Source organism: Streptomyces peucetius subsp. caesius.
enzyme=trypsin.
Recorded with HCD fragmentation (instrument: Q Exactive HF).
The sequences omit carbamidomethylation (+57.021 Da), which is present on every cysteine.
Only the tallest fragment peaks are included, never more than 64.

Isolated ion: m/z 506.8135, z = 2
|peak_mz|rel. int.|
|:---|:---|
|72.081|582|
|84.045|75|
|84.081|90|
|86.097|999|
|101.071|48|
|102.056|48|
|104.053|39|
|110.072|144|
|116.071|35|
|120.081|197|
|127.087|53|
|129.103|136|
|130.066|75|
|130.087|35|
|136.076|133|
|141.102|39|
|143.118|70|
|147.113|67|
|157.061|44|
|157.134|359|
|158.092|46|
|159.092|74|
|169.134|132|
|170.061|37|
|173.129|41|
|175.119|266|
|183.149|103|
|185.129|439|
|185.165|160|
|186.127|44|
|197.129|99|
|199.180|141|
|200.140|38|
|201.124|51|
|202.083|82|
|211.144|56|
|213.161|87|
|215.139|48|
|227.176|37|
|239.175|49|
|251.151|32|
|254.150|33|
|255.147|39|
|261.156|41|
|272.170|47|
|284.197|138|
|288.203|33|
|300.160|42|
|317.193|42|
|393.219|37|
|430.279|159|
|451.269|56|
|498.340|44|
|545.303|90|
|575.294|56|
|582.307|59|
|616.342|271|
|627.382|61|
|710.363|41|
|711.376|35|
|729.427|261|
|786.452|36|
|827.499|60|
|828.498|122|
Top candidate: ALVLADLAAR
How sure: firm, 99%
Molecular formula: C45H81N13O13
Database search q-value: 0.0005
Source protein: Uncharacterized protein (OGH68_16305, A0ABY6I7H8)
Location: 16-25
Fragment assignments: y(1) at 175.119, y(3) at 317.193, y(4) at 430.279, y(5) at 545.303, y(6) at 616.342, y(7) at 729.427, y(8) at 828.498, b(2) at 185.129, b(3) at 284.197, y(1)-NH3 at 158.092, y(6)-NH3^2 at 300.160, a(2) at 157.134, LV-CO internal at 185.165, LV internal at 213.161, imm. V at 72.081, imm. L/I at 86.097